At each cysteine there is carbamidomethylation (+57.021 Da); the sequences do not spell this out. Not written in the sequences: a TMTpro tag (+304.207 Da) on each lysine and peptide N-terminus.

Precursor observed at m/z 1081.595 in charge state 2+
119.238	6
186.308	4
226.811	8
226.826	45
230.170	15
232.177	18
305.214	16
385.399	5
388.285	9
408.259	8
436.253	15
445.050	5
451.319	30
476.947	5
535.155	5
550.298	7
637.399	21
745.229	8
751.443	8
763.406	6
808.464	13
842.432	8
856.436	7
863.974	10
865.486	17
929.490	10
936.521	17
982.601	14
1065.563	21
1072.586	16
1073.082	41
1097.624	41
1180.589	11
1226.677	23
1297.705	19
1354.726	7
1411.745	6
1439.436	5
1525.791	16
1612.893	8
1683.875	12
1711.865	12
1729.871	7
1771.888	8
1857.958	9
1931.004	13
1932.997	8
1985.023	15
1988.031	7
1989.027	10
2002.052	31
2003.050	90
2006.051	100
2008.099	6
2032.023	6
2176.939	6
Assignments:
451.32 → y1+
637.40 → y2+
751.44 → y3+
808.46 → y4+
865.49 → y5+
936.52 → y6+
1065.56 → y7+
1180.59 → y8+
1612.89 → y9+
863.97 → y10++
436.25 → b1+
550.30 → b2+
982.60 → b3+
1097.62 → b4+
1226.68 → b5+
1297.71 → b6+
1354.73 → b7+
1411.75 → b8+
1525.79 → b9+
763.41 → b9++
1711.87 → b10+
856.44 → b10++
408.26 → a1+
1683.88 → a10+
1072.59 → parent-H2O++
1073.08 → parent-NH3++
305.21 → cleaved tag
Proposed peptides: {"MNKDEAGGNWK": "confident, 99%"}
Formula: C76[13C]21H155N19[15N]6O27S | Explained intensity: 47% | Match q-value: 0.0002 | Stretches of unproven order: none

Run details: Enzyme: trypsin. MS used: Orbitrap Fusion Lumos.